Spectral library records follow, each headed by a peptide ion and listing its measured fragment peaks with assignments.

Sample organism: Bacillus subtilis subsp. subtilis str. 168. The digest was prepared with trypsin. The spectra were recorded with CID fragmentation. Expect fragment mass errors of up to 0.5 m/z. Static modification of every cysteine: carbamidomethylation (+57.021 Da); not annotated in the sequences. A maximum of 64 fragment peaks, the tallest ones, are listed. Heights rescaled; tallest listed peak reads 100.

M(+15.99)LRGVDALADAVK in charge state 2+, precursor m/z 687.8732
246.32 | 1
317.28 | 5 y3
380.42 | 2
400.36 | 2
422.90 | 2
428.28 | 3
432.40 | 2
436.79 | 6 b8^2
440.60 | 1
458.47 | 1
464.20 | 2
471.38 | 2
472.44 | 4
473.38 | 2
481.35 | 3
497.79 | 2
498.47 | 1
499.34 | 4
500.38 | 1
503.36 | 3 y5
528.42 | 1
529.96 | 16 b10^2
538.44 | 2
539.52 | 1
551.65 | 2
556.36 | 3 b5-NH3
557.19 | 1 b5-NH3 13C
565.45 | 3
573.40 | 1
624.44 | 12
625.45 | 3
642.66 | 4
647.13 | 4
651.51 | 1
652.37 | 1
656.16 | 100
657.03 | 2
667.07 | 1
669.48 | 3 y7-H2O
670.53 | 2
679.15 | 5 precursor-H2O^2
759.45 | 5 b7
760.54 | 2 b7 13C
802.45 | 1
872.56 | 4 b8
873.69 | 2 b8 13C
879.68 | 1
943.61 | 3 b9
958.55 | 1
959.59 | 1
994.67 | 4
995.59 | 2
1058.65 | 10 b10
1059.72 | 4 b10 13C
1065.68 | 2
1129.65 | 8 b11
1130.66 | 3 b11 13C
1164.75 | 4
1165.84 | 2
1228.69 | 9 b12
1229.73 | 5 b12 13C
Est. probability: 99%